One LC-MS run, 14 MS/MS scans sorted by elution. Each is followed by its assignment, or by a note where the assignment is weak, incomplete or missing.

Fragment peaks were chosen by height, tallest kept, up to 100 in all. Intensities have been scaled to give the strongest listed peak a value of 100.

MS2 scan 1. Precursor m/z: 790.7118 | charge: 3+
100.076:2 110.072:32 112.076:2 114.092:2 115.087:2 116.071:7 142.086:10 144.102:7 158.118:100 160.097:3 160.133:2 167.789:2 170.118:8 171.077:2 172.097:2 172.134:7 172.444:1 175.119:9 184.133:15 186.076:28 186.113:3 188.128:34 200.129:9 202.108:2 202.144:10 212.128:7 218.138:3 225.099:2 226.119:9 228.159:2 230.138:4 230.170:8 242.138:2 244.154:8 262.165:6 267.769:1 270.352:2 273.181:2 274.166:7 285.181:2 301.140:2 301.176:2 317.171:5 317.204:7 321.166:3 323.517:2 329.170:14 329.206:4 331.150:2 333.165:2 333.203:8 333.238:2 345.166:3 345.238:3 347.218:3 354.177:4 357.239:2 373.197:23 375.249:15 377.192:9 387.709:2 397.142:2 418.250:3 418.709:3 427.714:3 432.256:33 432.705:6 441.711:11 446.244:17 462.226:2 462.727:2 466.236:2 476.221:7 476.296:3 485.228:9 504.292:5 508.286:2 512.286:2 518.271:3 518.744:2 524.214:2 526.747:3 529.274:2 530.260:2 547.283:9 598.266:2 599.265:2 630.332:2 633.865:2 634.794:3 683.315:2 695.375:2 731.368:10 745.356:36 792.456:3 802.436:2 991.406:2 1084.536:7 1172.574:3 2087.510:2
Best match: [TMT6plex]-SEPSDHSTQSPQQPSN[Deamidated]GSLR with an M+1 precursor - tentative, 45%; or something else - tentative, 55%
Peak labels: 110.072: immonium H, 175.119: y1, 230.170: whole tag, 317.204: b1, 354.177: PQQ internal, 418.250: a2, 432.256: y4, 432.705: b6-H2O(2+), 441.711: b6(2+), 446.244: b2, 476.221: b7-H2O(2+), 485.228: b7(2+), 524.214: PSDHS internal, 526.747: b8-H2O(2+), 529.274: y5-H2O, 530.260: y5-NH3, 547.283: y5, 630.332: b4, 683.315: b11-NH3(2+), 731.368: y7, 745.356: b5, 1084.536: y10

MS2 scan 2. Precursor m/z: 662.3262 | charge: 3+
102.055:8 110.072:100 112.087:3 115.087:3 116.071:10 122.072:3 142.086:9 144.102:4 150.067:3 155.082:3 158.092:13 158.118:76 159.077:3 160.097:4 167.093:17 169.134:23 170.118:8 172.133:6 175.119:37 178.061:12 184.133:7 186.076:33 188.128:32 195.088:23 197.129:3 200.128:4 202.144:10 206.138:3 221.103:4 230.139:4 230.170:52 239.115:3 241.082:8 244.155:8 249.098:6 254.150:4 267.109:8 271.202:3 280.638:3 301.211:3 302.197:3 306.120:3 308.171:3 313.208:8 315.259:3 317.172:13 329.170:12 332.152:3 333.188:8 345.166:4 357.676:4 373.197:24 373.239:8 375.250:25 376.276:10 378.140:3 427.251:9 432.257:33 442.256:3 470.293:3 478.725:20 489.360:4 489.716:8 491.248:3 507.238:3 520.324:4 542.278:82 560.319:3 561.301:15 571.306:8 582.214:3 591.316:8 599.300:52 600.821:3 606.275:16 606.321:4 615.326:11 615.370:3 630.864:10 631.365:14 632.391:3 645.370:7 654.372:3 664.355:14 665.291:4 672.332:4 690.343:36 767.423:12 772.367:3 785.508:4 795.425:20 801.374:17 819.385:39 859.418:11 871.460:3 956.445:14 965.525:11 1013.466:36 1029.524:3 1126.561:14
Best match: [TMT6plex]-M[Oxidation]NN[Deamidated]GPVLGHEEEVGTR - confident, 98%
Bonds covered: 11 of 15
Peak labels: 102.055: immonium E, 110.072: immonium H, 112.087: immonium R-NH3, 158.092: y1-NH3, 175.119: y1, 230.170: whole tag, 254.150: GPV internal, 308.171: LGH internal, 333.188: y3, 427.251: b2-CH4SO, 432.257: y4, 478.725: y8(2+), 491.248: b2, 507.238: y9(2+), 542.278: b3-CH4SO, 561.301: y5, 599.300: b4-CH4SO, 606.275: b3, 672.332: y6-H2O, 690.343: y6, 795.425: b6-CH4SO, 801.374: y7-H2O, 819.385: y7, 859.418: b6, 956.445: y8, 965.525: b8-CH4SO, 1013.466: y9, 1029.524: b8

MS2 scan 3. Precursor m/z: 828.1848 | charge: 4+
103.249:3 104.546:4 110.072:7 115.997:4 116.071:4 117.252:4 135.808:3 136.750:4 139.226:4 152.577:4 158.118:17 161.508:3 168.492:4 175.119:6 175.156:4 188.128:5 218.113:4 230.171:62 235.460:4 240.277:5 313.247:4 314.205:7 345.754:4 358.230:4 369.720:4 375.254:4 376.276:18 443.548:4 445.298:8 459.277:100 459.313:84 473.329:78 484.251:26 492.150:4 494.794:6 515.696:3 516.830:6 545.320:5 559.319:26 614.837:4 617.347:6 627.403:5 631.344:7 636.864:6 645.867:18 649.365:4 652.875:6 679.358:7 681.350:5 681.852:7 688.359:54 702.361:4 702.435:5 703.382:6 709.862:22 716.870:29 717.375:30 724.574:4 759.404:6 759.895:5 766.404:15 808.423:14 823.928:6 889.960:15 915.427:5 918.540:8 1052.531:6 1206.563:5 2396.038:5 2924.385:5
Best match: [TMT6plex]-QK[TMT6plex]SDAEE[Methyl]DGVTGSQDEEDSK[TMT6plex]PK[TMT6plex] - tentative, 60%; or [TMT6plex]-QK[TMT6plex]SDAEED[Methyl]GVTGSQDEEDSK[TMT6plex]PK[TMT6plex] - doubtful, 20%; or [TMT6plex]-QK[TMT6plex]SDAE[Methyl]EDGVTGSQDEEDSK[TMT6plex]PK[TMT6plex] - doubtful, 5%
Peak labels (first sequence): 230.171: whole tag, 358.230: b1, 376.276: y1, 445.298: K[TMT6plex]S internal, 459.277: b4(2+), 459.313: y4(2+), 473.329: y2, 494.794: b5(2+), 516.830: y5(2+), 559.319: b6(2+), 636.864: y7-H2O(2+), 645.867: y7(2+), 679.358: b8-H2O(2+), 688.359: b8(2+), 703.382: y8(2+), 716.870: b9(2+), 717.375: b9(2+)+i, 766.404: b10(2+), 823.928: precursor-NH3(4+), 889.960: y12(2+)

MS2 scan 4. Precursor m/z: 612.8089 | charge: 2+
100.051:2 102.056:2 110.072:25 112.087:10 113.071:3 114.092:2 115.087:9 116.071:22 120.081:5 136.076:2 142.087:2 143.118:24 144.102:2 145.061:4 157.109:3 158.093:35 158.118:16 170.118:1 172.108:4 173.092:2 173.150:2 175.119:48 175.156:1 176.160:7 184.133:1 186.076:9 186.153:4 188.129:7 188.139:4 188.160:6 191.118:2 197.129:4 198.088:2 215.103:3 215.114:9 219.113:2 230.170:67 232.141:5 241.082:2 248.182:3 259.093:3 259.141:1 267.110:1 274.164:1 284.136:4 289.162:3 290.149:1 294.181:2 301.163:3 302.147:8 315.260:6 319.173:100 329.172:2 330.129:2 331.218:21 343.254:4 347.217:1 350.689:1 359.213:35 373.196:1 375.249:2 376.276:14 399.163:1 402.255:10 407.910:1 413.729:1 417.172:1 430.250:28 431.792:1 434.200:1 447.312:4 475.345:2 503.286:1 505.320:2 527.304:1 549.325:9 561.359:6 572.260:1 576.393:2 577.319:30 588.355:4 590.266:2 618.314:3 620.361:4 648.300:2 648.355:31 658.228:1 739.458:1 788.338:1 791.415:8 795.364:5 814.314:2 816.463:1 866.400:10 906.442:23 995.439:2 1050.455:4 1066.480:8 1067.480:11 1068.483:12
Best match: [TMT6plex]-EAFAE[Methyl]DSGR - fairly confident, 90%
Bonds covered: 8 of 8
Peak labels: 102.056: immonium E, 112.087: immonium R-NH3, 120.081: immonium F, 145.061: SG internal, 157.109: y1-H2O, 158.093: y1-NH3, 175.119: y1, 191.118: AF-CO internal, 215.103: AE[Methyl] internal, 215.114: y2-NH3, 219.113: AF internal, 230.170: whole tag, 232.141: y2, 241.082: E[Methyl]D-H2O internal, 259.093: E[Methyl]D internal, 290.149: AFA internal, 301.163: y3-H2O, 302.147: y3-NH3, 319.173: y3, 330.129: AE[Methyl]D internal, 331.218: a1, 359.213: b1, 402.255: a2, 417.172: y4-NH3, 430.250: b2, 434.200: y4, 549.325: a3, 577.319: b3, 620.361: a4, 648.300: y6, 648.355: b4, 791.415: b5, 795.364: y7, 866.400: y8, 906.442: b6

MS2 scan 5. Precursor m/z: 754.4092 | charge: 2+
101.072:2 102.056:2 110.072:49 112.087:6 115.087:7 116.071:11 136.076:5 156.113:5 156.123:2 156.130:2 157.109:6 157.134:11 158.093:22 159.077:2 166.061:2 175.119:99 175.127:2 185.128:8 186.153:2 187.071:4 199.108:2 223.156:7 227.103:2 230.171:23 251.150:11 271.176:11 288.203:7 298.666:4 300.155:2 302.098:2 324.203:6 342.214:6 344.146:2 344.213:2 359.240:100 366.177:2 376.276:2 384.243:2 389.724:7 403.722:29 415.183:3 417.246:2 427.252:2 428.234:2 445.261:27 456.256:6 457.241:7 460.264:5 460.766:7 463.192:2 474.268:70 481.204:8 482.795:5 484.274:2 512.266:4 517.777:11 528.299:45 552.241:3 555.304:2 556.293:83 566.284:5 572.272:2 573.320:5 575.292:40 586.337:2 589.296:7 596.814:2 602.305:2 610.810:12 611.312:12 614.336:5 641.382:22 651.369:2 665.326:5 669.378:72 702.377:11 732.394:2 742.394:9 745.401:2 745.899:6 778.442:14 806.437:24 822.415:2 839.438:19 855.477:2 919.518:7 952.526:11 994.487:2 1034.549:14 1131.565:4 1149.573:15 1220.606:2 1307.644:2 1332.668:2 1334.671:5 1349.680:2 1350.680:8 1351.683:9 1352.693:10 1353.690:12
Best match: [TMT6plex]-D[Dehydrated]TQLHLDDALR - leaning, 75%; or [TMT6plex]-DT[Dehydrated]QLHLDDALR - doubtful, 10%
Peak labels (first sequence): 101.072: immonium Q, 110.072: immonium H, 112.087: immonium R-NH3, 157.109: y1-H2O, 157.134: AL-CO internal, 158.093: y1-NH3, 159.077: DA-CO internal, 175.119: y1, 185.128: AL internal, 187.071: DA internal, 223.156: LH-CO internal, 230.171: whole tag, 251.150: LH internal, 271.176: y2-NH3, 288.203: y2, 300.155: DAL internal, 302.098: DDA internal, 342.214: y3-NH3, 344.146: LDD internal, 359.240: y3, 366.177: HLD internal, 403.722: b5(2+), 415.183: LDDA internal, 428.234: b2, 456.256: y4-H2O, 457.241: y4-NH3, 460.264: b6(2+), 474.268: y4, 481.204: HLDD internal, 517.777: b7(2+), 528.299: a3, 556.293: b3, 566.284: b8-H2O(2+), 572.272: y5-NH3, 575.292: b8(2+), 589.296: y5, 610.810: b9(2+), 611.312: b9(2+)+i, 641.382: a4, 651.369: b4-H2O, 669.378: b4, 702.377: y6, 745.401: precursor-H2O(2+), 745.899: precursor-NH3(2+), 778.442: a5, 806.437: b5, 822.415: y7-NH3, 839.438: y7, 919.518: b6, 952.526: y8, 1034.549: b7, 1131.565: b8-H2O, 1149.573: b8, 1220.606: b9

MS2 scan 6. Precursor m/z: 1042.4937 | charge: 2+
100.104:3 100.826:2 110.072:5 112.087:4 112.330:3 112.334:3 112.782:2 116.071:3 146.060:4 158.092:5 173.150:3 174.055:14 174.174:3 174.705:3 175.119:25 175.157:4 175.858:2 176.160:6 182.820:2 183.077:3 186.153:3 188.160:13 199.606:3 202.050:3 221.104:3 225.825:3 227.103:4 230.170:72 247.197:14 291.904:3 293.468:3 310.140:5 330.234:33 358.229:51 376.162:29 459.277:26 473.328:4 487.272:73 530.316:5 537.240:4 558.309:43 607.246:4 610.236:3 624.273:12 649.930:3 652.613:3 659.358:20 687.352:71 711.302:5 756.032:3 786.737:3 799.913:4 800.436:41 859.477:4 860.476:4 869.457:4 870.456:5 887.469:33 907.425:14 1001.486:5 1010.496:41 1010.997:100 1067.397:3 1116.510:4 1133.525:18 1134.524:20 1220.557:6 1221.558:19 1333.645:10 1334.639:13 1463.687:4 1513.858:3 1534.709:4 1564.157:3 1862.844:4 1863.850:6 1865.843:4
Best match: [TMT6plex]-QEAELSPEM[Oxidation]ISSGSW[Dioxidation]R - fairly confident, 85%; or something else - doubtful, 15%
Bonds covered: 10 of 15
Peak labels: 112.087: immonium R-NH3, 158.092: y1-NH3, 175.119: y1, 227.103: PE internal, 230.170: whole tag, 330.234: a1, 358.229: b1, 376.162: y2-NH3, 459.277: a2, 487.272: b2, 530.316: a3, 537.240: y4, 558.309: b3, 607.246: y5-NH3, 624.273: y5, 659.358: a4, 687.352: b4, 711.302: y6, 800.436: b5, 859.477: a6, 860.476: a6+i, 869.457: b6-H2O, 887.469: b6, 907.425: y8-CH4SO, 1010.496: precursor-CH4SO(2+), 1133.525: y10-CH4SO, 1134.524: y10-CH4SO+i, 1220.557: y11-CH4SO, 1333.645: y12-CH4SO, 1334.639: y12-CH4SO+i

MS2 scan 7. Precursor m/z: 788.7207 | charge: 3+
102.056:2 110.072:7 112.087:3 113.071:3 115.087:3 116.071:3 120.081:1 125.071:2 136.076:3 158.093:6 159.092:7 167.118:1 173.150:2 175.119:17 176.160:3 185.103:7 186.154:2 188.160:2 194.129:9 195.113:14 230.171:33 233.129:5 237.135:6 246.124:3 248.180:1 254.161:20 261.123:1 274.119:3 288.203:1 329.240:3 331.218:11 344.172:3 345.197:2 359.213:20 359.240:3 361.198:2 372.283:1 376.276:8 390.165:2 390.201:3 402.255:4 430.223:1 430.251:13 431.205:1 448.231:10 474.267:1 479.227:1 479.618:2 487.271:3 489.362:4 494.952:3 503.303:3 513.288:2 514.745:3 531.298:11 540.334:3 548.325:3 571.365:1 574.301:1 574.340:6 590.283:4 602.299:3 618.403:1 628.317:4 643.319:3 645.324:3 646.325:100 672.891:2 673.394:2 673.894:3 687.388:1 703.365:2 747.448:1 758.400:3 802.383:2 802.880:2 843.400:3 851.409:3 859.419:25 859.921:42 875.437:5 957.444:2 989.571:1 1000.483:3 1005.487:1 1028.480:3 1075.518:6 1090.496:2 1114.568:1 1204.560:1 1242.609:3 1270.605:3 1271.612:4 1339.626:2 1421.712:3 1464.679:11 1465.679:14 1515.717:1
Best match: [TMT6plex]-EATDPRPYEAENAIESWR with an M+1 precursor - fairly confident, 90%
Bonds covered: 11 of 17
Peak labels: 102.056: immonium E, 112.087: immonium R-NH3, 136.076: immonium Y, 158.093: y1-NH3, 159.092: immonium W, 175.119: y1, 230.171: whole tag, 233.129: PY-CO internal, 246.124: SW-CO internal, 254.161: PR internal, 261.123: PY internal, 274.119: SW internal, 331.218: a1, 344.172: y2-NH3, 359.213: b1, 361.198: y2, 390.165: PYE internal, 402.255: a2, 430.223: y3-H2O, 430.251: b2, 431.205: y3-NH3, 448.231: y3, 503.303: a3, 513.288: b3-H2O, 531.298: b3, 628.317: b4-H2O, 643.319: PRPYE internal, 646.325: b4, 802.383: y13-NH3(2+), 802.880: y13-NH3(2+)+i, 859.419: y14(2+), 859.921: y14(2+)+i, 875.437: y7, 1075.518: y9, 1204.560: y10, 1271.612: b9-NH3, 1464.679: y12, 1465.679: y12+i

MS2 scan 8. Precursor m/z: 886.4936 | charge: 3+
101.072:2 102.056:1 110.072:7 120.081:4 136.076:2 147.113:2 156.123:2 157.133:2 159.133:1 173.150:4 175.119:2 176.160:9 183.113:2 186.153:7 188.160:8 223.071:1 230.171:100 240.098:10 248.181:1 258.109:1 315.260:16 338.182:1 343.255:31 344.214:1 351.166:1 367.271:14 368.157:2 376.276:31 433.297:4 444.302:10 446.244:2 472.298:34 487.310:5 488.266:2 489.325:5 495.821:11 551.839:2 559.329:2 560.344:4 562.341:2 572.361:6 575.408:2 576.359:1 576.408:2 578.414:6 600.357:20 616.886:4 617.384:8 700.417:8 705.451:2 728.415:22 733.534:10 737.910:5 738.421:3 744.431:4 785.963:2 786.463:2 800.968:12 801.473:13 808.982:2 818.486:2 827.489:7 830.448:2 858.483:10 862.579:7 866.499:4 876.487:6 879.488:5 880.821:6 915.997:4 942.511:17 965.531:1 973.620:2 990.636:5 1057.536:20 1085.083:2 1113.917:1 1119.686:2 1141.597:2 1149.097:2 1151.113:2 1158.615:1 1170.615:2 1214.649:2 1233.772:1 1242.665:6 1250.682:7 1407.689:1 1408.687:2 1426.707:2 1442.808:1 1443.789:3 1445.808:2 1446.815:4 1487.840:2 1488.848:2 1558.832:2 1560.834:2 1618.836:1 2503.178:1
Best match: [TMT6plex]-LEQQVDDLEGS[Dehydrated]LEQEK[TMT6plex]K[TMT6plex] - tentative, 60%; or [TMT6plex]-LEQQVDDLE[Dehydrated]GSLEQEK[TMT6plex]K[TMT6plex] - doubtful, 30%
Peak labels (first sequence): 101.072: immonium Q, 102.056: immonium E, 183.113: S[Dehydrated]L internal, 230.171: whole tag, 240.098: EQ-H2O internal, 258.109: EQ internal, 315.260: a1, 343.255: b1, 367.271: y2(2+), 376.276: y1, 444.302: a2, 472.298: b2, 487.310: y4-NH3(2+), 495.821: y4(2+), 560.344: y5(2+), 572.361: a3, 600.357: b3, 616.886: y6(2+), 700.417: a4, 728.415: b4, 733.534: y2, 744.431: y9(2+), 800.968: y10(2+), 801.473: y10(2+)+i, 827.489: b5, 858.483: y11(2+), 862.579: y3, 880.821: precursor-NH3(3+), 915.997: y12(2+), 942.511: b6, 965.531: y13(2+), 990.636: y4, 1057.536: b7, 1085.083: y15-NH3(2+), 1119.686: y5, 1141.597: b16(2+), 1149.097: y16-H2O(2+), 1170.615: b8, 1407.689: b11-H2O, 1408.687: b11-NH3, 1487.840: y9, 1488.848: y9+i

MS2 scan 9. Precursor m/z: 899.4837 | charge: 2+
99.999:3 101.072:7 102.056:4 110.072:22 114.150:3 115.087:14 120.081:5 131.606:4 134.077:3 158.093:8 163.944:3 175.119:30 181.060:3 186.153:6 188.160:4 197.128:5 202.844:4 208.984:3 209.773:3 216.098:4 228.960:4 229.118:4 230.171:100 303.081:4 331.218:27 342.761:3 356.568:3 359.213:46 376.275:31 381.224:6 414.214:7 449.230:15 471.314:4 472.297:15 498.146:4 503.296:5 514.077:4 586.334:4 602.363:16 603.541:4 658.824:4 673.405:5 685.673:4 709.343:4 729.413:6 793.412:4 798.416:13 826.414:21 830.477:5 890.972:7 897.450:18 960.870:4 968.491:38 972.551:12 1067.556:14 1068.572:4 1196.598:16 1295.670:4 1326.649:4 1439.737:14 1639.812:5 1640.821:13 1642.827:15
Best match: [TMT6plex]-EID[Dehydrated]QEAAVEVSQLR - leaning, 80%; or [TMT6plex]-EIDQE[Dehydrated]AAVEVSQLR - doubtful, 10%
Peak labels (first sequence): 101.072: immonium Q, 102.056: immonium E, 158.093: y1-NH3, 175.119: y1, 216.098: SQ internal, 229.118: VE internal, 230.171: whole tag, 331.218: a1, 359.213: b1, 472.297: b2, 503.296: y4, 602.363: y5, 798.416: a5, 826.414: b5, 830.477: y7, 890.972: precursor-NH3(2+), 897.450: b6, 968.491: b7, 972.551: y9, 1067.556: b8, 1196.598: b9, 1295.670: b10, 1326.649: y12, 1439.737: y13

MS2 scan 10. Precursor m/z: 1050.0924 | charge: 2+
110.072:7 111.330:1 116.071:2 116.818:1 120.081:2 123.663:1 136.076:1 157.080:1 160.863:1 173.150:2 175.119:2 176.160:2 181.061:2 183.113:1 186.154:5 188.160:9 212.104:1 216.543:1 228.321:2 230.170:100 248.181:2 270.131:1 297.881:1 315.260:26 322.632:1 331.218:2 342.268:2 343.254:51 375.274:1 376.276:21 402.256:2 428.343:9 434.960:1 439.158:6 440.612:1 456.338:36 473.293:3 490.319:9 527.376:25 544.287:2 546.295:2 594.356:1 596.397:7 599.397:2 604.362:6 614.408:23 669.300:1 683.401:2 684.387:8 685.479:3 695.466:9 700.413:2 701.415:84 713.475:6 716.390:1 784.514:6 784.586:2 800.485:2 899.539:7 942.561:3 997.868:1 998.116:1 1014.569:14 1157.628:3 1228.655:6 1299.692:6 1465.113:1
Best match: [TMT6plex]-LIASVADDE[Methyl]AAVPNNK[TMT6plex] - fairly confident, 90%
Bonds covered: 15 of 15
Peak labels: 212.104: PN internal, 230.170: whole tag, 315.260: a1, 343.254: b1, 376.276: y1, 428.343: a2, 456.338: b2, 473.293: y2-NH3, 490.319: y2, 527.376: b3, 596.397: b4-H2O, 604.362: y3, 614.408: b4, 683.401: y4-H2O, 684.387: y4-NH3, 685.479: a5, 695.466: b5-H2O, 701.415: y4, 713.475: b5, 784.514: b6, 800.485: y5, 899.539: b7, 942.561: y7, 1014.569: b8, 1157.628: b9, 1228.655: b10, 1299.692: b11

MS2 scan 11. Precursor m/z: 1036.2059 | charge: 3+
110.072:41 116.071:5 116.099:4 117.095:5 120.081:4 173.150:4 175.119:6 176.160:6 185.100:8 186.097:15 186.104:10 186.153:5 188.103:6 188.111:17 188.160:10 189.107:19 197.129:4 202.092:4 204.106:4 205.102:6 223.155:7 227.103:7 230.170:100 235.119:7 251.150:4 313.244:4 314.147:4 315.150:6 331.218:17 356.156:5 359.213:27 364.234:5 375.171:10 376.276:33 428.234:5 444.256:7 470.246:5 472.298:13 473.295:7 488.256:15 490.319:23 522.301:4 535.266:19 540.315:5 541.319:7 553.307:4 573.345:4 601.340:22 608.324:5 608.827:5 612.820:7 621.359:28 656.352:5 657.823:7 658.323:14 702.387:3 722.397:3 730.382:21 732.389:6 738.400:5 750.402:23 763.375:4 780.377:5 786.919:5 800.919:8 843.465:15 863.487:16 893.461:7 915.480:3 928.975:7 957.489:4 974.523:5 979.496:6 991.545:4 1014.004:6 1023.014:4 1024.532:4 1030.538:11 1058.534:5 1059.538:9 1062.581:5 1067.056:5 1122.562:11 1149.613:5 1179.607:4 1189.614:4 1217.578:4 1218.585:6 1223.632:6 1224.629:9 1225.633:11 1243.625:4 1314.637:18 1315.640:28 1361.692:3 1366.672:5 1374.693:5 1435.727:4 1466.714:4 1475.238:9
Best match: [TMT6plex]-ELEEISERLE[Methyl]EAGGATSAQIEMNK[TMT6plex] - tentative, 45%; or [TMT6plex]-ELEEISERLEE[Methyl]AGGATSAQIEMNK[TMT6plex] - tentative, 45%
Peak labels (first sequence): 230.170: whole tag, 331.218: a1, 359.213: b1, 376.276: y1, 472.298: b2, 473.295: y2-NH3, 490.319: y2, 573.345: a3, 601.340: b3, 608.324: b8(2+), 608.827: b8(2+)+i, 621.359: y3, 656.352: b9-NH3(2+), 702.387: a4, 730.382: b4, 732.389: y4-H2O, 750.402: y4, 800.919: b11(2+), 843.465: b5, 863.487: y5, 893.461: b14(2+), 928.975: b15(2+), 974.523: y6-NH3, 979.496: b16(2+), 991.545: y6, 1014.004: b17-H2O(2+), 1023.014: b17(2+), 1024.532: y17(2+), 1030.538: precursor-NH3(3+), 1058.534: b18(2+), 1059.538: b7, 1062.581: y7, 1122.562: b19(2+), 1149.613: y8, 1243.625: b21(2+), 1361.692: y11-NH3, 1374.693: y23(2+)

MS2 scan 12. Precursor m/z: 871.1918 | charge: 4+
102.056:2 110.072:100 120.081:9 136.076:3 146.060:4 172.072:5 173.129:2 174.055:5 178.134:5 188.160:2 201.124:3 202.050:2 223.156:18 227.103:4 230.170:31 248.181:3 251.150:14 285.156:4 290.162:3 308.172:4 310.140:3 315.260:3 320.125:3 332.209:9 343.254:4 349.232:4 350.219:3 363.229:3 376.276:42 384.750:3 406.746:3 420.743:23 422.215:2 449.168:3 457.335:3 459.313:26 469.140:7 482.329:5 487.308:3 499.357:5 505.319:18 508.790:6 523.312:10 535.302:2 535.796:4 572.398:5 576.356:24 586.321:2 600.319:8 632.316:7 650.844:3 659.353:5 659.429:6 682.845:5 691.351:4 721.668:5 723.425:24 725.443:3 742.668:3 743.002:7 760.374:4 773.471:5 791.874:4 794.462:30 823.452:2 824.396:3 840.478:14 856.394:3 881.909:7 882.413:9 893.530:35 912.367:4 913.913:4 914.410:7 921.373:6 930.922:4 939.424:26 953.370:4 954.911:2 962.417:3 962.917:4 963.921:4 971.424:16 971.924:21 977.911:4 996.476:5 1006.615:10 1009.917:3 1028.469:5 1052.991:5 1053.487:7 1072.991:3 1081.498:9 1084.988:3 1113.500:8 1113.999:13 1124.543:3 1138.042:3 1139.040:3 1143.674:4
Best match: [TMT6plex]-LRPEDM[Oxidation]FETW[Dioxidation]EDDLNGIHIVAFAEK[TMT6plex] - fairly confident, 90%
Bonds covered: 20 of 24
Peak labels: 102.056: immonium E, 110.072: immonium H, 120.081: immonium F, 172.072: NG internal, 223.156: IH-CO internal, 227.103: PE internal, 230.170: whole tag, 251.150: IH internal, 285.156: LNG internal, 308.172: GIH internal, 315.260: a1, 320.125: TW[Dioxidation] internal, 343.254: b1, 350.219: HIV internal, 363.229: b4(2+), 376.276: y1, 420.743: b5(2+), 422.215: NGIH internal, 449.168: ETW[Dioxidation] internal, 482.329: b2-NH3, 487.308: y2-H2O, 499.357: b2, 505.319: y2, 576.356: y3, 632.316: b8(2+), 682.845: b9(2+), 723.425: y4, 791.874: b10(2+), 794.462: y5, 823.452: b5-NH3, 840.478: b5, 856.394: b11(2+), 893.530: y6, 913.913: b12(2+), 914.410: b12(2+)+i, 962.417: b13-H2O(2+), 962.917: b13-NH3(2+), 971.424: b13(2+), 971.924: b13(2+)+i, 1006.615: y7, 1084.988: b15(2+), 1113.500: b16(2+), 1113.999: b16(2+)+i, 1143.674: y8

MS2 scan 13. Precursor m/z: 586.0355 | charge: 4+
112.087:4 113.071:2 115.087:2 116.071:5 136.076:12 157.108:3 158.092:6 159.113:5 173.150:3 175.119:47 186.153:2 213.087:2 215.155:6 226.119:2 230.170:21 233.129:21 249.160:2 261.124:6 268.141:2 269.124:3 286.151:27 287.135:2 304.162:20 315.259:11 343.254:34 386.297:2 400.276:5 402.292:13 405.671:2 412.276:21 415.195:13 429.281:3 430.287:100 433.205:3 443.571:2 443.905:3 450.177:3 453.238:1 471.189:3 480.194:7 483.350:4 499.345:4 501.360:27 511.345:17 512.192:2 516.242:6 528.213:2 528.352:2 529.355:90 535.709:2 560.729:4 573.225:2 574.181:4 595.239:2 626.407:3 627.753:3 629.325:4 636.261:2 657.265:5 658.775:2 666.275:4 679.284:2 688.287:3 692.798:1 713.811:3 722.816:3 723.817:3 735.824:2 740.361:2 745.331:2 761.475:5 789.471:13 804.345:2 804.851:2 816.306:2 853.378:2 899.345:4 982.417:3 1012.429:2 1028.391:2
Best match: [TMT6plex]-LSVPYLSVTEYEIM[Oxidation]EER with a calcium ion in place of two protons (+37.947 Da) (unlocalised) - fairly confident, 90%
Peak labels: 112.087: immonium R-NH3, 136.076: immonium Y, 157.108: y1-H2O, 158.092: y1-NH3, 175.119: y1, 230.170: whole tag, 233.129: PY-CO internal, 261.124: PY internal, 286.151: y2-H2O, 287.135: y2-NH3, 304.162: y2, 315.259: a1, 343.254: b1, 402.292: a2, 412.276: b2-H2O, 415.195: y3-H2O, 430.287: b2, 433.205: y3, 480.194: y7-CH4SO(2+), 501.360: a3, 511.345: b3-H2O, 512.192: y7(2+), 516.242: y4-CH4SO, 529.355: b3, 626.407: b4, 629.325: y5-CH4SO, 761.475: a5, 789.471: b5

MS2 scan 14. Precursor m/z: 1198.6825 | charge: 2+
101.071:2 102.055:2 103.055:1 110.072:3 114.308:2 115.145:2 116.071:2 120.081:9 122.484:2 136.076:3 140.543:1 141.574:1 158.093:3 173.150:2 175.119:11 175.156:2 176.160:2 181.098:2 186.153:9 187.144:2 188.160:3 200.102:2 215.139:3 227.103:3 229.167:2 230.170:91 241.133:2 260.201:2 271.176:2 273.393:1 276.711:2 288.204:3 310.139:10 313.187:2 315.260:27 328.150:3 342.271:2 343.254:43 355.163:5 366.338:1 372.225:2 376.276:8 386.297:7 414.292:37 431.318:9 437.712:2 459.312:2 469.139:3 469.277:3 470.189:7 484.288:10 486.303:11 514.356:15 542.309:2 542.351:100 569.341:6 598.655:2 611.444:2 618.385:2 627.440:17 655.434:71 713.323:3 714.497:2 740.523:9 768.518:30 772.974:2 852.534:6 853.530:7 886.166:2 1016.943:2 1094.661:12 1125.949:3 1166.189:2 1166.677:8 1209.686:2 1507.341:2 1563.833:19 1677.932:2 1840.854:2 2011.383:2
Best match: [TMT6plex]-LAQLITRTQAVC[Carbamidomethyl]RGYLM[Oxidation]R with an M+1 precursor - doubtful, 15%; or [TMT6plex]-LAQIITRTQAVC[Carbamidomethyl]RGYLM[Oxidation]R with an M+1 precursor - doubtful, 15%; or something else - leaning, 70%
Peak labels (first sequence): 101.071: immonium Q, 136.076: immonium Y, 158.093: y1-NH3, 175.119: y1, 187.144: IT-CO internal, 200.102: AQ internal, 215.139: IT internal, 230.170: whole tag, 313.187: AQL internal, 315.260: a1, 343.254: b1, 386.297: a2, 414.292: b2, 514.356: a3, 542.351: b3, 627.440: a4, 655.434: b4, 740.523: a5, 768.518: b5, 852.534: b6-NH3, 853.530: b6-NH3+i

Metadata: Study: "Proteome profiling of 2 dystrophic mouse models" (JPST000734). Source organism: Mus musculus. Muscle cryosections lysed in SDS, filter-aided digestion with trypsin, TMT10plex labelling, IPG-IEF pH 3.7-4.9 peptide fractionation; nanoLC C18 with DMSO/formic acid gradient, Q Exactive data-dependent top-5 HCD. Experimental condition: strain: C57BL/6 background; material: tibialis anterior muscle; health: mixed: healthy and Duchenne muscular dystrophy models; time: 80 weeks of age; multiplexed genotypes: wild type, mdx, mdx52 (3 mice each); fraction: IEF fraction 30. Protease: trypsin. Instrument = Q Exactive; fragmentation = HCD.